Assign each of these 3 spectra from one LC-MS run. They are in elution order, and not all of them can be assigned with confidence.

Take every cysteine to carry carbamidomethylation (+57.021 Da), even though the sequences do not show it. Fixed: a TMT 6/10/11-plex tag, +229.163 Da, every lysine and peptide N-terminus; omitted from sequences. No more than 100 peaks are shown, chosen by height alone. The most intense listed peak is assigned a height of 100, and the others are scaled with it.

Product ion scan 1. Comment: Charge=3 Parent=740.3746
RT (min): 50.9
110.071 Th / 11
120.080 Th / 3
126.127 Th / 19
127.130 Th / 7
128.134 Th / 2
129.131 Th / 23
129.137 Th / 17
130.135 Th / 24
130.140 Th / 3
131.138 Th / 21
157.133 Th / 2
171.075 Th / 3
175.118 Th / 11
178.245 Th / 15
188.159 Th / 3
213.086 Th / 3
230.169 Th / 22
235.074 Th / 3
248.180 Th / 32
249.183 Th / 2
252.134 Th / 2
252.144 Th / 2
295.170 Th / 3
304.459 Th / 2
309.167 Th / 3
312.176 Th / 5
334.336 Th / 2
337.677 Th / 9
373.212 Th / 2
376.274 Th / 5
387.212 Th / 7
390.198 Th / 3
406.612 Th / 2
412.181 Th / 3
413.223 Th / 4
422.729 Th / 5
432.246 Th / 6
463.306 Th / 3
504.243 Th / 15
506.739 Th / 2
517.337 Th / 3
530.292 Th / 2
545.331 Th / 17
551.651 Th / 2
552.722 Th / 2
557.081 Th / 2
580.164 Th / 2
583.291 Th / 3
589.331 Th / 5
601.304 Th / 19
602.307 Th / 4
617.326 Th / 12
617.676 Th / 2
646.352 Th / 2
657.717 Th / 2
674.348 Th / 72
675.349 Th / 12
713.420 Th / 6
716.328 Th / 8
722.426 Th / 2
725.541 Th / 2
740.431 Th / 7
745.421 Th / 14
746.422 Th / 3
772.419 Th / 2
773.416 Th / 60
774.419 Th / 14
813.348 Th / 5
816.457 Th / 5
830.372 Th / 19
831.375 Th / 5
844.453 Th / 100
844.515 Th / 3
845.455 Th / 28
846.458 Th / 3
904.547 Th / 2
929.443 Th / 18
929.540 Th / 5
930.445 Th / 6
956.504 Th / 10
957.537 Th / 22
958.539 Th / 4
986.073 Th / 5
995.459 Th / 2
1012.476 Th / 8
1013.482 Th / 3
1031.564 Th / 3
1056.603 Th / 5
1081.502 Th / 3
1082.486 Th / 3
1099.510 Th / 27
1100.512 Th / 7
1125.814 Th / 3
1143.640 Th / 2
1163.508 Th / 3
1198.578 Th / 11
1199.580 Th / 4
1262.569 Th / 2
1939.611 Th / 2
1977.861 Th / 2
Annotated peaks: 844.453 (b6), 674.348 (b4), 773.416 (b5), 845.455 (b6 isotope), 1099.510 (y10-CH4SO), 130.135 (reporter), 129.131 (reporter), 957.537 (b7), 230.169 (whole tag), 131.138 (reporter), 601.304 (y5), 830.372 (y7), 126.127 (reporter), 929.443 (y8), 129.137 (reporter), 504.243 (b2), 774.419 (b5 isotope), 745.421 (a5), 675.349 (b4 isotope), 617.326 (b3), 175.118 (y1), 110.071 (immonium H), 1198.578 (y11-CH4SO), 716.328 (y6), 1012.476 (y9-CH4SO), 1100.512 (y10-CH4SO isotope), 127.130 (reporter), 930.445 (y8 isotope), 1056.603 (b8), 813.348 (y7-NH3), 831.375 (y7 isotope), 589.331 (a3), 816.457 (a6), 312.176 (y2), 929.540 (a7), 602.307 (y5 isotope), 1199.580 (y11-CH4SO isotope), 958.539 (b7 isotope), 413.223 (y3), 746.422 (a5 isotope), 583.291 (y5-H2O), 1163.508 (y10), 846.458 (b6 2nd isotope), 130.140 (reporter), 390.198 (b1), 235.074 (SM[Oxidation] internal), 1013.482 (y9-CH4SO isotope), 646.352 (a4), 1143.640 (b9), 1262.569 (y11), 128.134 (reporter)
Candidate: CNLGVAIVSM[Oxidation]VNN[Deamidated]STTHR
Confidence in the match: 0.99
Mods: oxidation on M10 and deamidation on N13
Formula: C88[13C]4H156N27[15N]O31S2
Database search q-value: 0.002
Measured neutral mass: 2218.102 Da

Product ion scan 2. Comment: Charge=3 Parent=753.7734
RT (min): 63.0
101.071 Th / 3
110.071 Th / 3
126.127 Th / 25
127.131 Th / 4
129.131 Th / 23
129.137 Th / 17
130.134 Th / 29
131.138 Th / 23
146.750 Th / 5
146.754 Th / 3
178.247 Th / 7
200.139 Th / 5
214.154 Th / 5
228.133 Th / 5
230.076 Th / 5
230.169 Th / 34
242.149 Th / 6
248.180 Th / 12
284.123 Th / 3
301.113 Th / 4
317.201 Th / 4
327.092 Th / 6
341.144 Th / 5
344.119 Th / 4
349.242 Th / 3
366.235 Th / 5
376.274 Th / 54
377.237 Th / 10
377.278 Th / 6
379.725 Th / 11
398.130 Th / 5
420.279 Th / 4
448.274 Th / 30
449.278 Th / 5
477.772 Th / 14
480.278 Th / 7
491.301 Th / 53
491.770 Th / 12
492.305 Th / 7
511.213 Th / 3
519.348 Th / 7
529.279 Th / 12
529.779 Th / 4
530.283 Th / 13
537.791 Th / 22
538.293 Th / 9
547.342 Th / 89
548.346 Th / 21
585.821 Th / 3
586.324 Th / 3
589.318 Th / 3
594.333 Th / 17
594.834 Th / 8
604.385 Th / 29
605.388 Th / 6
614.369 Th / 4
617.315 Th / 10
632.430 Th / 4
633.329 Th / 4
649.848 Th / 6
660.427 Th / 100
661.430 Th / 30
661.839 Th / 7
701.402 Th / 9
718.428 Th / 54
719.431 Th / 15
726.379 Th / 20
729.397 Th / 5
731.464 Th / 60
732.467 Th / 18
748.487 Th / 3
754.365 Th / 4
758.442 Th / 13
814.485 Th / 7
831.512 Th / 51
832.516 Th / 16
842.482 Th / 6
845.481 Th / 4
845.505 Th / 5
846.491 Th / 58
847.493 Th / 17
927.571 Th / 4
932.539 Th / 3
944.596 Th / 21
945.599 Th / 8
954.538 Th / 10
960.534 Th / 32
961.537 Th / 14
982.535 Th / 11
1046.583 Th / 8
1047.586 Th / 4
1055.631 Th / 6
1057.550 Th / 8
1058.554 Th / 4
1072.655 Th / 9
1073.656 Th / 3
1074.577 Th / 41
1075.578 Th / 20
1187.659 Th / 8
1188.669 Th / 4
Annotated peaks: 660.427 (b4), 547.342 (b3), 731.464 (b5), 846.491 (b6), 718.428 (y4), 376.274 (y1), 491.301 (y2), 831.512 (y5), 1074.577 (b8), 230.169 (whole tag), 960.534 (b7), 661.430 (b4 isotope), 448.274 (b2), 604.385 (y3), 130.134 (reporter), 126.127 (reporter), 131.138 (reporter), 129.131 (reporter), 944.596 (y6), 548.346 (b3 isotope), 1075.578 (b8 isotope), 732.467 (b5 isotope), 847.493 (b6 isotope), 129.137 (reporter), 832.516 (y5 isotope), 719.431 (y4 isotope), 961.537 (b7 isotope), 377.237 (b1), 701.402 (y4-NH3), 1072.655 (y7), 1046.583 (a8), 945.599 (y6 isotope), 1187.659 (b9), 1057.550 (b8-NH3), 519.348 (a3), 814.485 (y5-NH3), 492.305 (y2 isotope), 377.278 (y1 isotope), 242.149 (LQ internal), 1055.631 (y7-NH3), 605.388 (y3 isotope), 214.154 (LQ-CO internal), 230.076 (N[Deamidated]N internal), 449.278 (b2 isotope), 200.139 (NL-CO internal), 228.133 (NL internal), 344.119 (N[Deamidated]NN internal), 1188.669 (b9 isotope), 632.430 (a4), 1047.586 (a8 isotope), 927.571 (y6-NH3), 1058.554 (b8-NH3 isotope), 420.279 (a2), 127.131 (reporter), 301.113 (AN[Deamidated]N internal), 349.242 (a1), 101.071 (immonium Q), 1073.656 (y7 isotope), 932.539 (a7)
Candidate: FAVLAN[Deamidated]NNLQILNIN[Deamidated]K
Confidence in the match: 0.65
Close rivals: FAVLANN[Deamidated]NLQILNIN[Deamidated]K (confidence 0.25); FAVLANNN[Deamidated]LQILNIN[Deamidated]K (confidence 0.05)
Measured neutral mass: 2258.298 Da

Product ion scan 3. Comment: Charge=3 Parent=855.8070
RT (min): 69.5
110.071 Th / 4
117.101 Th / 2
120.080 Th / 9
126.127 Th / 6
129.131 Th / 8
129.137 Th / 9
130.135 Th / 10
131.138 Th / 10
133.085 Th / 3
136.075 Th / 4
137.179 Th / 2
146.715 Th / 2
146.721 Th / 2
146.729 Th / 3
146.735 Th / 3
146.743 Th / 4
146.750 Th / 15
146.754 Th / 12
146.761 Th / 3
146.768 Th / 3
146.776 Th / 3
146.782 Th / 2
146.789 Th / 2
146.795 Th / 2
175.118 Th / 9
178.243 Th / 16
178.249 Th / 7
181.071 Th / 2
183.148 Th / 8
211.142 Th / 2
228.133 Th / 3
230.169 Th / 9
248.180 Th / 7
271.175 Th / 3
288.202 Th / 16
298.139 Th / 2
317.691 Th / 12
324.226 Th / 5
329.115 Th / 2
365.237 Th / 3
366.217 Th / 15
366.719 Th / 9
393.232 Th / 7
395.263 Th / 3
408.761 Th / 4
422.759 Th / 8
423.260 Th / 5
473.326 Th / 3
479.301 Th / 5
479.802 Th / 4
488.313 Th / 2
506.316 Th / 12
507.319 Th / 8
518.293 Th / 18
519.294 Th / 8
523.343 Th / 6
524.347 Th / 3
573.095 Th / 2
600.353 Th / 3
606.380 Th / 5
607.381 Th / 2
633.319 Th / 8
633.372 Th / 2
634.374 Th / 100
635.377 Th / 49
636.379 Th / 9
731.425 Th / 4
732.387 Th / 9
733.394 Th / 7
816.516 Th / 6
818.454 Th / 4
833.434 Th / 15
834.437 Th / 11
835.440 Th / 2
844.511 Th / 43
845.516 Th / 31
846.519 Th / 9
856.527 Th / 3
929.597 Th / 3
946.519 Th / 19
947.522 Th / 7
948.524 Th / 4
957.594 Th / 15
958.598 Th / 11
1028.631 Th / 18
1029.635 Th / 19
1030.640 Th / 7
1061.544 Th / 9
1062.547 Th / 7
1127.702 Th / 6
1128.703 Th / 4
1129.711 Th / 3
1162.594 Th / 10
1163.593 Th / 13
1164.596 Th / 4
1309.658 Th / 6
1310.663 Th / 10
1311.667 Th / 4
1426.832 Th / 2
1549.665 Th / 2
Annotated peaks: 634.374 (b3), 635.377 (b3 isotope), 844.511 (b5), 845.516 (b5 isotope), 946.519 (y8), 1029.635 (b7 isotope), 1028.631 (b7), 518.293 (y4), 288.202 (y2), 957.594 (b6), 833.434 (y7), 1163.593 (y10 isotope), 506.316 (b2), 958.598 (b6 isotope), 834.437 (y7 isotope), 1310.663 (y11 isotope), 1162.594 (y10), 131.138 (reporter), 130.135 (reporter), 175.118 (y1), 846.519 (b5 2nd isotope), 230.169 (whole tag), 732.387 (y6), 1061.544 (y9), 636.379 (b3 2nd isotope), 120.080 (immonium F), 129.137 (reporter), 633.319 (y5), 519.294 (y4 isotope), 507.319 (b2 isotope), 183.148 (PL-CO internal), 129.131 (reporter), 733.394 (y6 isotope), 947.522 (y8 isotope), 1030.640 (b7 2nd isotope), 393.232 (b1), 1062.547 (y9 isotope), 126.127 (reporter), 1309.658 (y11), 816.516 (a5), 1127.702 (b8), 606.380 (a3), 324.226 (PLL internal), 731.425 (b4), 948.524 (y8 2nd isotope), 136.075 (immonium Y), 1164.596 (y10 2nd isotope), 1311.667 (y11 2nd isotope), 1128.703 (b8 isotope), 228.133 (VQ internal), 395.263 (PLLA internal), 365.237 (a1), 271.175 (y2-NH3), 929.597 (a6), 1129.711 (b8 2nd isotope), 835.440 (y7 2nd isotope), 607.381 (a3 isotope), 211.142 (PL internal)
Candidate: YLQPLLAVQFTN[Deamidated]LTVDTEIR as its M+1 isotope
Confidence in the match: 0.90
Mods: deamidation on N12
Formula: C115[13C]4H191N26[15N]O35
Measured neutral mass: 2564.399 Da (M+1 peak)

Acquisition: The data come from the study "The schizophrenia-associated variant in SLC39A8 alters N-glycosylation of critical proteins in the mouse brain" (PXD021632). organism=Mus musculus. The study asks whether the schizophrenia-associated A391T variant of the manganese transporter SLC39A8 changes protein N-glycosylation in the brain, using homozygous knock-in mice compared with wild type. Cortex N-glycopeptides from several mice were enriched, TMT-labelled, pooled and fractionated by high-pH reversed phase. These runs are fractions of one multiplexed pool. Cortex lysed in SDS, S-trap tryptic digestion, N-glycopeptide enrichment by HILIC and multi-lectin (ConA, WGA, RCA120), PNGase F deglycosylation, TMT 10-plex labelling, high-pH fractionation into 15 fractions, Orbitrap Fusion Lumos LC-MS/MS. Conditions of this sample: material: cerebral cortex; time: adult; extract: N-glycopeptides (HILIC and multi-lectin enrichment, PNGase F deglycosylated); fraction: 14. Digested with trypsin. Tandem mass spectra were obtained on Orbitrap Fusion Lumos by means of HCD fragmentation.